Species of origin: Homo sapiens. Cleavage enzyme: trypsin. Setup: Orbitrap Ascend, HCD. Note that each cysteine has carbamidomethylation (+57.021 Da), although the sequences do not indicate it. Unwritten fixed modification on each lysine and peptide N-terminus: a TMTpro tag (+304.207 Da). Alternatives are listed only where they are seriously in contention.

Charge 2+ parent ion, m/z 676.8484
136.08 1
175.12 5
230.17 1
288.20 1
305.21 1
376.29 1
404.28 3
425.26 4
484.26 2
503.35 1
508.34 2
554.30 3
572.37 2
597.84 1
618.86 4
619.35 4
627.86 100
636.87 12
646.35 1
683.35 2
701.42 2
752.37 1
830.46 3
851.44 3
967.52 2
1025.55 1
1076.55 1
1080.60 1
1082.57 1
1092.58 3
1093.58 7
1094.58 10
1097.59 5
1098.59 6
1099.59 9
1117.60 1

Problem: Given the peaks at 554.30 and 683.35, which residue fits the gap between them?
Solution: The distance between the peaks is 129.05, which fits the residue mass of glutamate (E), 129.04.

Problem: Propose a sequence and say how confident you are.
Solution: VVS(+79.97)EEHLR, probability 0.99

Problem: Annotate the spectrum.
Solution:
| m/z | ion |
|---|---|
| 175.12 | y1 |
| 288.20 | y2 |
| 305.21 | intact tag |
| 376.29 | a1 |
| 404.28 | b1 |
| 425.26 | y3 |
| 484.26 | b6-98^2 |
| 503.35 | b2 |
| 554.30 | y4 |
| 572.37 | b3-98 |
| 627.86 | p-98^2 |
| 683.35 | y5 |
| 701.42 | b4-98 |
| 752.37 | y6-98 |
| 830.46 | b5-98 |
| 851.44 | y7-98 |
| 967.52 | b6-98 |
| 1080.60 | b7-98 |

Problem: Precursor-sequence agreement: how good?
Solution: Error in ppm: +0.1 (calculated m/z 676.8484).

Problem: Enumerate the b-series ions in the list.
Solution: b1 and b2.

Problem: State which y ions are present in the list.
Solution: y1, y2, y3, y4 and y5.

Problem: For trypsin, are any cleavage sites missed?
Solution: No missed sites.